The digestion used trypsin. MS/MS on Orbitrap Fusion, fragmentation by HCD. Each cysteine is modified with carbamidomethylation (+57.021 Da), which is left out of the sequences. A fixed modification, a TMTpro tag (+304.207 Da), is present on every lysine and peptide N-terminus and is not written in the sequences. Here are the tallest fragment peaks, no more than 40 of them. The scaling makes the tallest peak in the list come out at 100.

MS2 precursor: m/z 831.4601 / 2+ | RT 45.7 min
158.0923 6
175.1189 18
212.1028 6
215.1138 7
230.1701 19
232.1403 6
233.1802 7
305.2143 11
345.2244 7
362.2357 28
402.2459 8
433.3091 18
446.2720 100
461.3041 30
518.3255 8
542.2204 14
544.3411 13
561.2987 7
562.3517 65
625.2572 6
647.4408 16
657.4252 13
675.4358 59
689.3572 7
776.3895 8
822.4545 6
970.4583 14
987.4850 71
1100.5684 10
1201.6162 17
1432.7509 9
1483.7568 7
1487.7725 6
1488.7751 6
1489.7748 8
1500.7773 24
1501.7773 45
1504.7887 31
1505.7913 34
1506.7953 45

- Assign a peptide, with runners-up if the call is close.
  * GVTIPNSGADTLGR, very high

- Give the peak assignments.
  158.0923	y1-NH3
175.1189	y1
212.1028	PN internal
215.1138	y2-NH3
232.1403	y2
305.2143	intact tag
345.2244	y3
362.2357	b1
433.3091	a2
446.2720	y4
461.3041	b2
542.2204	PNSGAD internal
544.3411	b3-H2O
561.2987	y5
562.3517	b3
647.4408	a4
657.4252	b4-H2O
675.4358	b4
689.3572	y7
776.3895	y8
822.4545	parent-H2O++
970.4583	y10-NH3
987.4850	y10
1100.5684	y11
1201.6162	y12

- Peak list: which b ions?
  b1, b2, b3 and b4.